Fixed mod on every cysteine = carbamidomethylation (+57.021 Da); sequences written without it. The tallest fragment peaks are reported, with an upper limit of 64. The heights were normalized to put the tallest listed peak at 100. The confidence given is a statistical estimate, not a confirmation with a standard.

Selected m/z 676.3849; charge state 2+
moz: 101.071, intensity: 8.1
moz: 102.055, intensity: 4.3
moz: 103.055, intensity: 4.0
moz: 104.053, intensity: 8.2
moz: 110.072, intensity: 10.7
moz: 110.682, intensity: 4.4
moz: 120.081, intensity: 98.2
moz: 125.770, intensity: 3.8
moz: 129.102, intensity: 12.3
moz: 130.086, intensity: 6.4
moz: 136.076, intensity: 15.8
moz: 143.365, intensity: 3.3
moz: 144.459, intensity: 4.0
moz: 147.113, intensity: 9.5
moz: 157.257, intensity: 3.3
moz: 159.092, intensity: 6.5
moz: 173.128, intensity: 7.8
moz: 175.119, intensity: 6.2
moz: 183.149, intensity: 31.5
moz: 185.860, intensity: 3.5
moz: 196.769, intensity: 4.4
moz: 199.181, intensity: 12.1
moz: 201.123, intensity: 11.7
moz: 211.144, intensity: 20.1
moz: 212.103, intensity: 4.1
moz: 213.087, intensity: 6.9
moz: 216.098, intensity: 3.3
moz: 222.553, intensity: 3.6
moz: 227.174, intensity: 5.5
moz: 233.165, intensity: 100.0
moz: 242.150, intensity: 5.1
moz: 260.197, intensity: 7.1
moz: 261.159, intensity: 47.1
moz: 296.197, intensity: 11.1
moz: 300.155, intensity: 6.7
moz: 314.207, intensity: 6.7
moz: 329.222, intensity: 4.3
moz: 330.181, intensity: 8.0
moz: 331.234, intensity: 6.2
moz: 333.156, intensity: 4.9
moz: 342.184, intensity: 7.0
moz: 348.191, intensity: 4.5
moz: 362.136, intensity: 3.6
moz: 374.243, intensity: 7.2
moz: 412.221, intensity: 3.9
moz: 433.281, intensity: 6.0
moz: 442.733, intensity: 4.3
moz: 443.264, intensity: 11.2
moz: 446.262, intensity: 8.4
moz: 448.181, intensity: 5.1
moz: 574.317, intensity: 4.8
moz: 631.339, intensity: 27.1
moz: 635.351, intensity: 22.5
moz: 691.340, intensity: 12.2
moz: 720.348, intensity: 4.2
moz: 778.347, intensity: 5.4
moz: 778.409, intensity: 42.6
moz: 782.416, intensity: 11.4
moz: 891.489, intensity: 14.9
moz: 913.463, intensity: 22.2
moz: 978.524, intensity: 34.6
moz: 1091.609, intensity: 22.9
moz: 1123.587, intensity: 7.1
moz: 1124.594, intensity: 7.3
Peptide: FILSLFGQDALK
Assignment confidence: firm
Elemental formula: C65H102N14O17 | Theoretical neutral mass: 1350.7547 Da | Error: +0.4 ppm | Intensity explained: 65% | Bonds covered: 10 of 11 | Measured neutral mass: 1350.755 Da | Residues whose order the peaks leave open: F1-I2
Explained peaks:
233.165  a2
120.081  imm(F)
261.159  b2
778.409  y7
978.524  y9
631.339  y6
1091.609  y10
891.489  y8
129.102  y1-H2O
199.181  int IL-CO
201.123  int LS
443.264  b4-H2O
147.113  y1
446.262  y4
101.071  imm(Q)
330.181  int SLF-H2O
173.128  int LS-CO
374.243  b3
260.197  y2
300.155  int DAL
314.207  y3-NH3
130.086  y1-NH3
331.234  y3
227.174  int IL
448.181  int FGQD
333.156  int FGQ
574.317  y5
348.191  int SLF

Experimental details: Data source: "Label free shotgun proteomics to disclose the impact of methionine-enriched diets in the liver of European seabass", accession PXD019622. Sample species: Dicentrarchus labrax. Recorded for this sample: material: liver; time: 85 days of feeding. The enzyme used for digestion was trypsin. The peptides were measured on Q Exactive.